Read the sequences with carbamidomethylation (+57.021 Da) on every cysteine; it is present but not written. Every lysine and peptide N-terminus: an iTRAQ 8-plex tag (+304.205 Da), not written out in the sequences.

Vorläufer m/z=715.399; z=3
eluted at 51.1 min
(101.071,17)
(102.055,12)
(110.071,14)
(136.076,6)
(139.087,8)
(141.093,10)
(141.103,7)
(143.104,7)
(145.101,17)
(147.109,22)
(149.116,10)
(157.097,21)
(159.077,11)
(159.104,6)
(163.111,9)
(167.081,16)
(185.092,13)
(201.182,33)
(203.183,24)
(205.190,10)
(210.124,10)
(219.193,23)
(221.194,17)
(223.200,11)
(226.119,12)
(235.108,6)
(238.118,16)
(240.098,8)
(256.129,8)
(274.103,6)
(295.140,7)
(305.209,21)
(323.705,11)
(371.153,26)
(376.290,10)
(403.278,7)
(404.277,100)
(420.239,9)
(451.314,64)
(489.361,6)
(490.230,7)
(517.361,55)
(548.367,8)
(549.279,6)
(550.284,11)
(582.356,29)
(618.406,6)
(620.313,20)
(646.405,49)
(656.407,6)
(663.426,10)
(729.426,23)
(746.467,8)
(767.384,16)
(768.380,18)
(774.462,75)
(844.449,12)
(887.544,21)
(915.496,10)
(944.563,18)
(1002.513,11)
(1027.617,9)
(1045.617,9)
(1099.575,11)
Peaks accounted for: 451.314 y(1)+, 582.356 y(2)+, 729.426 y(3)+, 844.449 y(4)+, 915.496 y(5)+, 1002.513 y(6)+, 1099.575 y(7)+, 550.284 y(7)++, 404.277 b(1)+, 517.361 b(2)+, 646.405 b(3)+, 774.462 b(4)+, 887.544 b(5)+, 944.563 b(6)+, 1045.617 b(7)+, 620.313 y(9)-H2O++, 1027.617 b(7)-H2O+, 376.290 a(1)+, 489.361 a(2)+, 618.406 a(3)+, 746.467 a(4)+, 157.097 internal PS-CO, 159.077 internal GT, 167.081 internal PS-H2O, 185.092 internal PS, 238.118 internal GTP-H2O, 256.129 internal GTP, 274.103 internal SAD, 371.153 internal PSAD, 101.071 imm(Q), 102.055 imm(E), 305.209 cleaved tag
What it could be:
* VIEQLGTPSADFMK (prob. 0.99)
Modifications: only the fixed ones; Chemical formula: C82[13C]14H158N22[15N]2O28S; Intensity explained: 66%; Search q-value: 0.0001; Precursor neutral mass: 2143.175 Da; Stretches of unproven order: none

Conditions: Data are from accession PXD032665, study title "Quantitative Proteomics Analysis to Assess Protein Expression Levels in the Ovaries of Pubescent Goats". The sample comes from Capra hircus. The digesting enzyme was trypsin. Instrument used: Q Exactive HF.